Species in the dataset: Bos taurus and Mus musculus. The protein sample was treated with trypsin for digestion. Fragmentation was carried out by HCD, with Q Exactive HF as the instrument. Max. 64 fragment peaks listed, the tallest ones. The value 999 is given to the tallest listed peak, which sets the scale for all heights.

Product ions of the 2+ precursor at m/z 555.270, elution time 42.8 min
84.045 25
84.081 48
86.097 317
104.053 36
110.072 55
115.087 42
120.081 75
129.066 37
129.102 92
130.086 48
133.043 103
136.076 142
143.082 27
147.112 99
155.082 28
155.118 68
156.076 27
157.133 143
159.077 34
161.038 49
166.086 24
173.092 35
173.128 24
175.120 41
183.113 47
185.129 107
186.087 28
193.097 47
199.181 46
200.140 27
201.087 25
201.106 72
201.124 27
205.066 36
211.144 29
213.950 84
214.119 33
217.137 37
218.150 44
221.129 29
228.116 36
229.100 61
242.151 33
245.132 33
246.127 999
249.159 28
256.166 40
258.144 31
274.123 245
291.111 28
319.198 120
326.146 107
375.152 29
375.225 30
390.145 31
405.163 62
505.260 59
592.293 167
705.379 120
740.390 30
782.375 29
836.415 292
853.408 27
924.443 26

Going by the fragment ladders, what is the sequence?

The precursor is at m/z 555.270, its charge is 2+, and its neutral mass is 1108.525 Da.

y fragments, read from the C-terminus, starting with one water and one proton (19.018):
y1 147.112: +128.094 = K
y2 218.150: +71.038 = A
y3 319.198: +101.048 = T
y? 505.260: +186.062 = a gap that fits W, or A + D, or E + G (order open)
y? 592.293: +87.033 = S
y? 705.379: +113.086 = L/I
y? 836.415: +131.036 = M
MH+ exceeds the last y ion by 273.12, corresponding to a gap that fits C(+57.02) + L/I, or S + W (order open)

Start at 1.007 (a proton) and follow the b series from the N-terminus:
b2 274.123: +273.116 = a gap that fits C(+57.02) + L/I, or S + W (order open)
b3 405.163: +131.040 = M

These steps get as far as <273.116>MLS<186.062>TAK, leaving the gaps open. I and L are not distinguished.

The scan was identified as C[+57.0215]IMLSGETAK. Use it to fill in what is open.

273.116: C[+57.0215]I, 273.115 by calculation
186.062: GE, 186.064 by calculation
Whole peptide: calculated 1108.526 Da, measured 1108.525.

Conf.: near certain
Peak identities: 84.05 (immonium E-H2O); 84.08 (immonium K-NH3); 86.10 (immonium L/I); 104.05 (immonium M); 129.10 (y1-H2O); 130.09 (y1-NH3); 133.04 (a1); 147.11 (y1); 155.08 (int TA-H2O); 173.09 (int TA); 200.14 (y2-H2O); 201.12 (y2-NH3); 217.14 (int IM-CO); 218.15 (y2); 245.13 (int IM); 246.13 (a2); 258.14 (int LSG); 274.12 (b2); 319.20 (y3); 375.15 (int SGET); 405.16 (b3); 505.26 (y5); 592.29 (y6); 705.38 (y7); 836.42 (y8)